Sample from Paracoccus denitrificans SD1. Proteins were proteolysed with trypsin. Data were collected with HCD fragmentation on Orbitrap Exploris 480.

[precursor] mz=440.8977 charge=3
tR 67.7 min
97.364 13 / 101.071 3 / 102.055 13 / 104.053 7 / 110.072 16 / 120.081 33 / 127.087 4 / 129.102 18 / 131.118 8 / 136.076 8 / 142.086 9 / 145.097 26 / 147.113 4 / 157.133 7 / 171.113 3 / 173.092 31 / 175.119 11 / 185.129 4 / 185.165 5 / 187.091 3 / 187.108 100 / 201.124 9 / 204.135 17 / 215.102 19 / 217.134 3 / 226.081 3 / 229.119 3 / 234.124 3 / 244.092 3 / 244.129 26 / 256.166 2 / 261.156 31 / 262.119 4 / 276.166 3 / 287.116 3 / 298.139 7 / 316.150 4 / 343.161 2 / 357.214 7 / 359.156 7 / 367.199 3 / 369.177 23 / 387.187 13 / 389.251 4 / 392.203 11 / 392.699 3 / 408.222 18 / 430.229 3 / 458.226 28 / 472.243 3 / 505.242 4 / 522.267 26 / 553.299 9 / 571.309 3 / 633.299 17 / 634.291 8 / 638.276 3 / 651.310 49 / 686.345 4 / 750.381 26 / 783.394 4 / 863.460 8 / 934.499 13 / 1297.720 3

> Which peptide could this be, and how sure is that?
{"DVTAALVENFGGK": "99%"}

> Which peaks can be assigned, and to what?
- 102.055: imm. E
- 120.081: imm. F
- 129.102: y1-H2O
- 145.097: int TA-CO
- 147.113: y1
- 157.133: int AL-CO
- 173.092: int TA
- 185.129: int AL
- 187.108: a2
- 201.124: int VT
- 204.135: y2
- 215.102: b2
- 226.081: int EN-H2O
- 229.119: int VE
- 234.124: int NF-CO
- 244.092: int EN
- 244.129: y3-NH3
- 256.166: int AAL
- 261.156: y3
- 262.119: int NF
- 298.139: b3-H2O
- 316.150: b3
- 343.161: int VEN
- 357.214: int TAAL
- 369.177: b4-H2O
- 387.187: b4
- 408.222: y4
- 430.229: a5
- 458.226: b5
- 505.242: y5-NH3
- 522.267: y5
- 553.299: b6-H2O
- 571.309: b6
- 633.299: y6-H2O
- 651.310: y6
- 750.381: y7
- 863.460: y8
- 934.499: y9